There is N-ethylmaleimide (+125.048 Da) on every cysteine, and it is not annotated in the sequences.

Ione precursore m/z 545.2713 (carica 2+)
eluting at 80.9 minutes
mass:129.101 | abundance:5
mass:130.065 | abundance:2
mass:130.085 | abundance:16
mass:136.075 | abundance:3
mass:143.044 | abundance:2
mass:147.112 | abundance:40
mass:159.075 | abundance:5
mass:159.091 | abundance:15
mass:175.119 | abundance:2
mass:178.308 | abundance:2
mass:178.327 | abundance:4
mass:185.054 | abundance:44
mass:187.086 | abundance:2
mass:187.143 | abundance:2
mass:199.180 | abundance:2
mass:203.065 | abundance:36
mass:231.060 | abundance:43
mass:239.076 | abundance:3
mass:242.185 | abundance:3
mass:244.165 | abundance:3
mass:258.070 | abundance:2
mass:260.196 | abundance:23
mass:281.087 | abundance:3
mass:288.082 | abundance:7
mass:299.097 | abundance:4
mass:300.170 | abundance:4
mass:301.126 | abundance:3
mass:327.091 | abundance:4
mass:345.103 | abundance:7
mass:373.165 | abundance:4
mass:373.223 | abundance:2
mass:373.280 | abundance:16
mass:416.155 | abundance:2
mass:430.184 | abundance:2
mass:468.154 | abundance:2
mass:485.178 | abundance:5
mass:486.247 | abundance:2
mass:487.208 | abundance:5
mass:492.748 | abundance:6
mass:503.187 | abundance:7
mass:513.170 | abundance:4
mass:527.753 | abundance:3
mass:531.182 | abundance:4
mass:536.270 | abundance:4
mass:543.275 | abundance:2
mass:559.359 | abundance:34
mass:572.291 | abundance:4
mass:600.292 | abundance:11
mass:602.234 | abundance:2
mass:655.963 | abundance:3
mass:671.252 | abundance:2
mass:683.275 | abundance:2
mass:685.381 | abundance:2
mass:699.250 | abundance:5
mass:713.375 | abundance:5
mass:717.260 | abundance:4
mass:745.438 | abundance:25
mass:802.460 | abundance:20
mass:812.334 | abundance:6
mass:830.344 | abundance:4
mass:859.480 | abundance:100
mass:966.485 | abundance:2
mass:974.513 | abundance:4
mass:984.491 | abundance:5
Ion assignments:
y1-H2O: 129.101
y1-NH3: 130.085
y1: 147.112
immonium W: 159.091
a2: 203.065
b2: 231.060
y2-H2O: 242.185
y2: 260.196
b3: 288.082
int(WL): 300.170
int(GGW): 301.126
b4-H2O: 327.091
b4: 345.103
int(WW): 373.165
y5²⁺: 373.223
y3: 373.280
int(DGGW): 416.155
int(GWW): 430.184
int(WWL): 486.247
int(GGWW): 487.208
a5: 503.187
b5-H2O: 513.170
b5: 531.182
precursor-H2O²⁺: 536.270
y4: 559.359
b6-H2O: 699.250
b6: 717.260
y5: 745.438
y6: 802.460
b7-H2O: 812.334
b7: 830.344
y7: 859.480
y8: 974.513
First choice: DDGGWWLIK (confidence 0.99)
Precursor error: -1.0 ppm; Order not shown by the fragments: none

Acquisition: The study's record names Yarrowia lipolytica and Rhodotorula toruloides. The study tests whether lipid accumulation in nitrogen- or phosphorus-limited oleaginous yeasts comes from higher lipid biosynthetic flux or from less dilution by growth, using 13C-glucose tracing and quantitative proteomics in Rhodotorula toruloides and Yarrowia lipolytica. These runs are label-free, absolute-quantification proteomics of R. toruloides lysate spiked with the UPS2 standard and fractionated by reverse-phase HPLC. Sample details: strain: IFO0880; material: cells; method: label-free data-dependent acquisition, Orbitrap Fusion Lumos. The proteins had been digested by trypsin. Fragmentation method: HCD.